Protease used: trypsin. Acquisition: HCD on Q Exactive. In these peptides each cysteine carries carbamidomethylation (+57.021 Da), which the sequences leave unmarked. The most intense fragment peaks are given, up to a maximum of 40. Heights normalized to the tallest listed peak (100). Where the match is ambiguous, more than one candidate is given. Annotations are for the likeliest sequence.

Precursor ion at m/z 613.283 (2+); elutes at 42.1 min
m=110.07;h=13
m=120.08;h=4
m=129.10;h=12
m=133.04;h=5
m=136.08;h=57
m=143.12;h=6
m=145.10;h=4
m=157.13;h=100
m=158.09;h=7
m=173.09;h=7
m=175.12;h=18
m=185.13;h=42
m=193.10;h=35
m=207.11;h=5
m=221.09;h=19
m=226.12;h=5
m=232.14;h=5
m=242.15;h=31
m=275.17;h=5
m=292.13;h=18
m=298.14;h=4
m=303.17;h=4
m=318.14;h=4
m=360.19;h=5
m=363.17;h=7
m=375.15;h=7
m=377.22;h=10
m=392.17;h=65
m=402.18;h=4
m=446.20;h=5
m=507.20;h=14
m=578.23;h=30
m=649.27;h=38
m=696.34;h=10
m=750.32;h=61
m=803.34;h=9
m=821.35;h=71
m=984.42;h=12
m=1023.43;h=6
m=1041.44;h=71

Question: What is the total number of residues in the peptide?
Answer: Its length is 12 residues.

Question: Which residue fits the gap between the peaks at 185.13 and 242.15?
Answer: With a residue mass of 57.02, glycine (G) matches the gap of 57.02.

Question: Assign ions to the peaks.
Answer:
| m/z | ion |
|---|---|
| 175.12 | y(1) +R |
| 232.14 | y(2) +G |
| 392.17 | y(3) +C |
| 507.20 | y(4) +D |
| 578.23 | y(5) +A |
| 649.27 | y(6) +A |
| 750.32 | y(7) +T |
| 821.35 | y(8) +A |
| 984.42 | y(9) +Y |
| 1041.44 | y(10) +G |
| 185.13 | b(2) +AI |
| 242.15 | b(3) +G |
| 158.09 | y(1)-17 |
| 375.15 | y(3)-17 |
| 803.34 | y(8)-18 |
| 402.18 | y(8)-18^2 |
| 1023.43 | y(10)-18 |
| 157.13 | a(2) |
| 145.10 | int. AT-28 |
| 173.09 | int. AT |
| 193.10 | int. GY-28 |
| 221.09 | int. GY |
| 292.13 | int. GYA |
| 133.04 | imm. C(cam) |
| 136.08 | imm. Y |

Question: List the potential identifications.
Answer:
1) AIGYATAADCGR (confidence 0.99)

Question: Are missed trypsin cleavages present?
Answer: No site was missed.

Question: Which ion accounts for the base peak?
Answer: At m/z 157.13 the ion is a(2), which denotes the first 2 residues (AI), charge 1+, minus CO.